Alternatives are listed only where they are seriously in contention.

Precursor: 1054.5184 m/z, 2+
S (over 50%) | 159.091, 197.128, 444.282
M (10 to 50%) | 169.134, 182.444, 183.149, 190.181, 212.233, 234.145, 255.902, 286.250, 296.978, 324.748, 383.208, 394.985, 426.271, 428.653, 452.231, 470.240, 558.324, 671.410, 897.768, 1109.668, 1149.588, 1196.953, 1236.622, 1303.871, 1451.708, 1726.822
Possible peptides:
#1 [Delta:H(2)C(2)]-IGWSTSSQSSFQDLNPLSK	40%
#2 other	60%
Measured neutral mass: 2107.022 Da
What each peak is: y4 444.282, imm(W) 159.091, b2 197.128, b3 383.208, y2 234.145, b4 470.240, y6 671.410, y5 558.324, b4-H2O 452.231, y4-H2O 426.271, a2 169.134

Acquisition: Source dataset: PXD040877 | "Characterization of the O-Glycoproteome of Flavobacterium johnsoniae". The sample originates from Flavobacterium johnsoniae UW101. Proteins were cut into peptides with trypsin. The mass spectrometer used for acquisition was Orbitrap Fusion Lumos.